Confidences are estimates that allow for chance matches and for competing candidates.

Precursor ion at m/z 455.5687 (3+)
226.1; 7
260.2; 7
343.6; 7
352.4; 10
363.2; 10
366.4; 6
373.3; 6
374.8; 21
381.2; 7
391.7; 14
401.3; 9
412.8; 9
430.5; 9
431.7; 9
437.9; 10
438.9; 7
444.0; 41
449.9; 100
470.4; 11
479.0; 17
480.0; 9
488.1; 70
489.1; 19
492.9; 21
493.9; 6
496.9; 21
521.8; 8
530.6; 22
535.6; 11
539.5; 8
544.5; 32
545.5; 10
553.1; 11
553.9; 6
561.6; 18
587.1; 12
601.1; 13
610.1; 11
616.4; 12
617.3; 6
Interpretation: ENHSGSHKDIIK - very high, 99%
Modified residues: none | Formula: C57H93N19O20 | Theoretical neutral mass: 1363.6844 Da | Explained intensity: 35% | Cleavages seen: 5 of 11 | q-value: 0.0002 | Measured neutral mass: 1363.684 Da | Order not shown by the fragments: E1-N2, S4-H7, K8-D9, I11-K12
Explained peaks:
226.1; 7 [b2-H2O]
260.2; 7 [y2]
343.6; 7 [?]
352.4; 10 [?]
363.2; 10 [b3-H2O]
366.4; 6 [b7-H2O 2+]
373.3; 6 [y3]
374.8; 21 [?]
381.2; 7 [b3]
391.7; 14 [?]
401.3; 9 [?]
412.8; 9 [?]
430.5; 9 [?]
431.7; 9 [?]
437.9; 10 [?]
438.9; 7 [?]
444.0; 41 [?]
449.9; 100 [?]
470.4; 11 [?]
479.0; 17 [?]
480.0; 9 [?]
488.1; 70 [y4 or b9-H2O 2+]
489.1; 19 [?]
492.9; 21 [y9 2+]
493.9; 6 [?]
496.9; 21 [b9 2+]
521.8; 8 [?]
530.6; 22 [?]
535.6; 11 [?]
539.5; 8 [?]
544.5; 32 [b10-H2O 2+]
545.5; 10 [?]
553.1; 11 [?]
553.9; 6 [?]
561.6; 18 [y10 2+]
587.1; 12 [?]
601.1; 13 [?]
610.1; 11 [?]
616.4; 12 [y5]
617.3; 6 [y5 iso1]

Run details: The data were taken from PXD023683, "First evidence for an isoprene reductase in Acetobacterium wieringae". The sample: organism: enrichment culture (Acetobacterium wieringae and Comamonas sp.); material: cells; medium: H2/bicarbonate minimal medium; treatment: isoprene; time: 10 days. Digestion: trypsin. Peptides were fragmented with HCD and the spectra were recorded on Orbitrap Fusion Lumos. MS2 resolution: low (0.5 m/z tolerance).